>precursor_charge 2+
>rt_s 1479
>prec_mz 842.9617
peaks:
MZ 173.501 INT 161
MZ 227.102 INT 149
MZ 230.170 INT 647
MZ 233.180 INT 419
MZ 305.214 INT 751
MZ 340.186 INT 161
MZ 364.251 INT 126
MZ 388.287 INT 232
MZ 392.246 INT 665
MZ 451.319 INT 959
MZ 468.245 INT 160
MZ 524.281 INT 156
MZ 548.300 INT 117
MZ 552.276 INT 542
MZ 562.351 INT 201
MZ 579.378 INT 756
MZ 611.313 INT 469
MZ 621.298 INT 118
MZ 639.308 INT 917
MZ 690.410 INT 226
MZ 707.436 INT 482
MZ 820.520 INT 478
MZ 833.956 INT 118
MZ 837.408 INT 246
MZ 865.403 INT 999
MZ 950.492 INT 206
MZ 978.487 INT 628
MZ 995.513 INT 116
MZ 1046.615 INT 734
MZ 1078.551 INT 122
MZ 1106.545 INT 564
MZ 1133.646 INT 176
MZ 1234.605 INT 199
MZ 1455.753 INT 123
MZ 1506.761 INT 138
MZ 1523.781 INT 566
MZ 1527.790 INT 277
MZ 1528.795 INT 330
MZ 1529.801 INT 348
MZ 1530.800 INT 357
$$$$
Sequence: (+304.21)-SC(+57.02)SPELQQK(+304.21) (firm, 99%)
Modified residues: a TMTpro tag on the N-terminus, carbamidomethylation on C2 and a TMTpro tag on K9 | Monoisotopic mass: 1683.9111 Da | Error: -1.3 ppm | Bond coverage: 7 of 8 | Neutral mass: 1683.909 Da | Residues whose order the peaks leave open: P4-E5
Interpreted peaks: {"227.102": "internal PE", "305.214": "tag ion", "340.186": "internal PEL", "364.251": "a1", "392.246": "b1", "451.319": "y1", "468.245": "internal PELQ", "524.281": "a2", "552.276": "b2", "562.351": "y2-NH3", "579.378": "y2", "611.313": "a3", "621.298": "b3-H2O", "639.308": "b3", "690.410": "y3-NH3", "707.436": "y3", "820.520": "y4", "833.956": "precursor-H2O^2", "837.408": "a5", "865.403": "b5", "950.492": "a6", "978.487": "b6", "1046.615": "y6", "1078.551": "a7", "1106.545": "b7", "1133.646": "y7", "1234.605": "b8"}

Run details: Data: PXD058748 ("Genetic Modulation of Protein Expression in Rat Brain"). The biological source of the sample is Rattus norvegicus. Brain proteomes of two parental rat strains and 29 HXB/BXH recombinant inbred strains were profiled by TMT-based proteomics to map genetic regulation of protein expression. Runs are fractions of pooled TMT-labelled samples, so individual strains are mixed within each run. Experimental condition: material: whole brain. The enzyme used for digestion was trypsin. The fragmentation method was HCD, and the measurements were made on Orbitrap Fusion.